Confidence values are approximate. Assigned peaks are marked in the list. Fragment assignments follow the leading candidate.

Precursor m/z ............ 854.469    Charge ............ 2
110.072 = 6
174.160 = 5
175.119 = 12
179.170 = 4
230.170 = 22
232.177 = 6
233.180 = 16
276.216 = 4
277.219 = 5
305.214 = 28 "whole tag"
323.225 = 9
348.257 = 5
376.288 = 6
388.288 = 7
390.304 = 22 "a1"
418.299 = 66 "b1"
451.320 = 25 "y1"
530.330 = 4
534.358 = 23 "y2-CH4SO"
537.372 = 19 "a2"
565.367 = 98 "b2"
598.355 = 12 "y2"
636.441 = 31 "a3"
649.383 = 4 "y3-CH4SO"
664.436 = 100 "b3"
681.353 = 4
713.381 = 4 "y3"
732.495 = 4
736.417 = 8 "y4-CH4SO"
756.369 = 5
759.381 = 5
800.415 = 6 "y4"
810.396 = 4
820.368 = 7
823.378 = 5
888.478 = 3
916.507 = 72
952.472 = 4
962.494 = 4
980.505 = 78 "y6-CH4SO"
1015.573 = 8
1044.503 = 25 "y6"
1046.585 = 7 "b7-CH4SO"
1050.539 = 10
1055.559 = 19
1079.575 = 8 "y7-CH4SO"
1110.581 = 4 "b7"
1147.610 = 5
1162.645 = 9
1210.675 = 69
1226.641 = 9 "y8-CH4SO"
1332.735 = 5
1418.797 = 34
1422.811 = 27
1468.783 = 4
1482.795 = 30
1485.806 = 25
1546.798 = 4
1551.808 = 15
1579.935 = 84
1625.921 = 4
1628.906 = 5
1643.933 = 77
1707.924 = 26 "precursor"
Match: (tmtpro)-LFVPM(ox)SDM(ox)K(tmtpro) (99%)
Mods: a TMTpro tag on the N-terminus, oxidation on M5, oxidation on M8 and a TMTpro tag on K9
Elemental formula: C64[13C]14H128N12[15N]4O21S2
Explained intensity: 48%
Cleavages seen: 7 of 8
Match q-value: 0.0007
Taxon: Python bivittatus
Neutral mass: 1706.923 Da
Order taken from the database: P4-M5

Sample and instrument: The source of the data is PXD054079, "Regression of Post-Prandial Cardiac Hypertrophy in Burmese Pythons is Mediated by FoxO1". organism=Python bivittatus. Proteolysis was carried out with trypsin. The instrument in this experiment was Q Exactive HF-X. Charge deconvolution was applied to those fragments whose charge was readable.